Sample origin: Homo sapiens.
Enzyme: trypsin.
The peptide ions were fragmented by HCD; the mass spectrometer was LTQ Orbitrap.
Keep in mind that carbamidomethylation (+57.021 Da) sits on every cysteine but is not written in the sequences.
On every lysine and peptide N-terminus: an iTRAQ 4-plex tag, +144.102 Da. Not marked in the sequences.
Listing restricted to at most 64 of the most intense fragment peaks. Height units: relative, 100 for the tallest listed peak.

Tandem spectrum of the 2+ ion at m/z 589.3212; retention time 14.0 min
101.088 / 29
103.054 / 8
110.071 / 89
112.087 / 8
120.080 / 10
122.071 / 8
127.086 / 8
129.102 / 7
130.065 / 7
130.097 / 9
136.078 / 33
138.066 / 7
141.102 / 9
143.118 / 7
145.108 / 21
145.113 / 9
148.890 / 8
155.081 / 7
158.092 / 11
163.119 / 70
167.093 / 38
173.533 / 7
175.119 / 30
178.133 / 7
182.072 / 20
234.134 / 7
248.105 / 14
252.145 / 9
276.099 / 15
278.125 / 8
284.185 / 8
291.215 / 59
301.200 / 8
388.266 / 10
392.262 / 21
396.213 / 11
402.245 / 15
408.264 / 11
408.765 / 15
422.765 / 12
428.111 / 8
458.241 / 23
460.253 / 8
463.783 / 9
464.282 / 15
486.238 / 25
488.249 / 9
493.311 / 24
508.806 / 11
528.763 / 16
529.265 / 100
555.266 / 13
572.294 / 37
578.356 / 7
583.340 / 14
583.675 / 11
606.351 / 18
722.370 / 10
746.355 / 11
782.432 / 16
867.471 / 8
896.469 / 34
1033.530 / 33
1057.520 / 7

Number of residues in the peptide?
Peptide length = 9 residues.

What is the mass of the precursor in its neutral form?
The m/z less the proton mass (1.00728), all multiplied by 2, is 1176.628 Da.

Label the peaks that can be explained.
175.119 y1 +R, 572.294 y4 +PYH, 782.432 y6 +PL, 896.469 y8 +GG, 396.213 b3 +HGG, 606.351 b5 +PL, 158.092 y1-NH3, 555.266 y4-NH3, 578.356 a5, 110.071 imm H, 112.087 imm R-NH3, 136.078 imm Y, 145.108 cleaved tag

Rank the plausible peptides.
{"HGGPLPYHR": 0.98}

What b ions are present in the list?
b3 and b5.

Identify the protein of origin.
Amine oxidase [copper-containing] 2 (AOC2, O75106), residues 156 to 164; the same sequence is also encoded elsewhere (other genes: 1).

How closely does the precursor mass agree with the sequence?
Theory gives m/z 589.3210; the error is then +0.4 ppm.